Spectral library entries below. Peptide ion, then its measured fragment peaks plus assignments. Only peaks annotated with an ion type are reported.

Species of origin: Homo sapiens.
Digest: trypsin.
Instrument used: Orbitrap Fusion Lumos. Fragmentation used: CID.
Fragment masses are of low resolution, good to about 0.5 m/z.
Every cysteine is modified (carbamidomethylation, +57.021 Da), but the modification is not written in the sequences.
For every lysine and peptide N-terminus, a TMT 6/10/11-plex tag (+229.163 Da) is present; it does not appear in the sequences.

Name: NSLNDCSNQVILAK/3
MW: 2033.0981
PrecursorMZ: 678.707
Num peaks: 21
376.32 50 y1
377.31 3 y1 iso1
447.40 57 y2
448.38 4 y2 iso1
544.43 6 b3
560.46 52 y3
561.37 4 y3 iso1
655.56 4 y4-H2O
658.34 8 b4
673.56 33 y4
729.26 9 b11-H2O^2
738.04 100 b11^2
772.62 8 y5
773.46 9 b5
794.44 76 b12^2
830.14 76 b13^2
933.55 7 b6
1020.55 4 b7
1134.64 3 b8
1262.70 4 b9
1361.74 4 b10
Certainty: very strong, 99%

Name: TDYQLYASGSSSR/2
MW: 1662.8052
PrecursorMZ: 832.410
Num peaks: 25
446.25 63 b2
493.25 5 y5
563.22 4 y6-NH3
580.31 10 y6
609.34 14 b3
651.40 17 y7
709.40 5 a4
737.44 31 b4
814.49 36 y8
823.48 34 precursor-H2O^2
850.54 30 b5
927.57 21 y9
985.57 4 a6
1013.56 31 b6
1055.58 17 y10
1084.63 28 b7
1171.65 11 b8
1218.68 100 y11
1219.57 7 y11 iso1
1228.69 4 b9
1315.75 9 b10
1333.67 22 y12
1402.79 5 b11
1471.73 4 b12-H2O
1489.73 6 b12
Certainty: very strong, 99%

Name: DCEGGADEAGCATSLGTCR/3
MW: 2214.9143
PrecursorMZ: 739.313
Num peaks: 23
436.31 13 y3
475.29 9 y4-H2O
493.32 40 y4
532.42 9 b8^2
567.91 13 b9^2
606.42 13 y5
675.39 100 y6-H2O
693.50 19 y6
711.93 10 b12^2
753.45 7 b13-H2O^2
762.45 25 b13^2
776.41 4 y7-H2O
794.48 12 y7
796.95 23 b14-H2O^2
819.45 7 b6
853.49 42 b15-H2O^2
865.53 7 y8
890.93 14 b16^2
941.56 6 b17^2
1063.52 6 b8
1082.60 5 y10
1134.62 8 b9
1191.60 5 b10
Certainty: very strong, 99%

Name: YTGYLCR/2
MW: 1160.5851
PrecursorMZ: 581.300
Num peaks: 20
175.13 10 y1
318.15 24 y2-NH3
335.11 4 y2
365.25 13 a1
393.28 31 b1
431.17 10 y3-NH3
448.24 5 y3
494.34 14 b2
551.44 17 b3
572.35 35 precursor-H2O^2
611.35 4 y4
668.40 24 y5
686.43 10 a4
714.42 73 b4
769.42 57 y6
770.33 4 y6 iso1
799.52 7 a5
827.57 100 b5
959.53 13 a6
987.56 46 b6
Certainty: very strong, 99%